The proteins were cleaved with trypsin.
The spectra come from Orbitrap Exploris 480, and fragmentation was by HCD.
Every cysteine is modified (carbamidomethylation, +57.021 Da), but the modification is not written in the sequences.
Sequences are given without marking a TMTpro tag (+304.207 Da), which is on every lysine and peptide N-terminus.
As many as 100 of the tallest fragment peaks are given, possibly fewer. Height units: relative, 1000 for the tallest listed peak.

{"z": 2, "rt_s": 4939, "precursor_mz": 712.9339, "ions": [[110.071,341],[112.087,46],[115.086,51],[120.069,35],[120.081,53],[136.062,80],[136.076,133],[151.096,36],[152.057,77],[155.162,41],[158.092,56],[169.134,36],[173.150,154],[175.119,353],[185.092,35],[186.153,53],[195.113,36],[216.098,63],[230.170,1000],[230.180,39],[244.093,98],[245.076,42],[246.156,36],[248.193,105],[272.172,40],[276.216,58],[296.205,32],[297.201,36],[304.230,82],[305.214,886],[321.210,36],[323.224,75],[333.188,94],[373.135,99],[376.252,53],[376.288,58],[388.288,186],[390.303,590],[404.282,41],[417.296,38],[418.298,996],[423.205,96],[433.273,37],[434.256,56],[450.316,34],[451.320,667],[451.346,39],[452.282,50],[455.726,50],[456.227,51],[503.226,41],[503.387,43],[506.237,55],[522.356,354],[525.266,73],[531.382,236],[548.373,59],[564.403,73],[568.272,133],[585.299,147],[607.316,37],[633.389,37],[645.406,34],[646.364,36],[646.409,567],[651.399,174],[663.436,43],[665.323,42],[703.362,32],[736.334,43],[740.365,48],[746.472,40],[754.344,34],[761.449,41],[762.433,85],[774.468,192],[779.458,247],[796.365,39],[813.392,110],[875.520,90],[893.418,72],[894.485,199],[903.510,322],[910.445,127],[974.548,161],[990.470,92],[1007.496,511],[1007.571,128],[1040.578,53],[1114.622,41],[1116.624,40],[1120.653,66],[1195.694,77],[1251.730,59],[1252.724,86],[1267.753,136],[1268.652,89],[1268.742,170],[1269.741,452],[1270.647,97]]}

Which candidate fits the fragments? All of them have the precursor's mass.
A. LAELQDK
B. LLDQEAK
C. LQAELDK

LLDQEAK, candidate B. Series b and y, matched ions: 4 for A, 12 for B and 4 for C.

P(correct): 90%
Competing matches: LIDQEAK | 5%
Peak labels (top candidate):
mz,ion
451.32,y1+
522.36,y2+
651.40,y3+
779.46,y4+
894.49,y5+
1007.57,y6+
418.30,b1+
531.38,b2+
646.41,b3+
774.47,b4+
903.51,b5+
974.55,b6+
633.39,y3-H2O+
761.45,y4-H2O+
762.43,y4-NH3+
390.30,a1+
503.39,a2+
746.47,a4+
875.52,a5+
373.14,int. DQE
305.21,tag ion